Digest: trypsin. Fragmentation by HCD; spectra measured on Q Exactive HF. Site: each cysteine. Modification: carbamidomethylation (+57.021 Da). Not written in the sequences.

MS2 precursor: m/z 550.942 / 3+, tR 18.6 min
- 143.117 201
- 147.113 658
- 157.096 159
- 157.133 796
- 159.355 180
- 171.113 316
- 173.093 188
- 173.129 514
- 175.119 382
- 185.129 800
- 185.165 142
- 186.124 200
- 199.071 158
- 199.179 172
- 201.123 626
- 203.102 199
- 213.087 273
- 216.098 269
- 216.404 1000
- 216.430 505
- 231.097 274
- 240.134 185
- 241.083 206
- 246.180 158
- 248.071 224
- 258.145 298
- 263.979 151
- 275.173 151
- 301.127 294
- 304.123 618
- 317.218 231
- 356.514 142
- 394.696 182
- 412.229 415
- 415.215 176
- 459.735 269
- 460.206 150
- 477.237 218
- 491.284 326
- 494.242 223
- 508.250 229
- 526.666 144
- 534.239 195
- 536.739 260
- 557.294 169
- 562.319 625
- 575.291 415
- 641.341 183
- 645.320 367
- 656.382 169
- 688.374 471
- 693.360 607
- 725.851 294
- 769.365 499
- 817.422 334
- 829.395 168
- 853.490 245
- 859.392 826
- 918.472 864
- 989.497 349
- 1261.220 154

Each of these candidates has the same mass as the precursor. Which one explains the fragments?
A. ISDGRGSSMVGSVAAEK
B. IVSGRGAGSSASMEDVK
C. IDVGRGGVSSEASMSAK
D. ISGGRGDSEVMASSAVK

It is D, ISGGRGDSEVMASSAVK.

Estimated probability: 99%
Ions assigned: {"147.113": "y1 +K", "246.180": "y2 +V", "317.218": "y3 +A", "491.284": "y5 +SS", "562.319": "y6 +A", "693.360": "y7 +M", "725.851": "y15²⁺", "769.365": "y16²⁺ +S", "201.123": "b2 +IS", "258.145": "b3 +G", "859.392": "b9", "240.134": "b3-H2O", "536.739": "b11-NH3²⁺", "173.129": "a2"}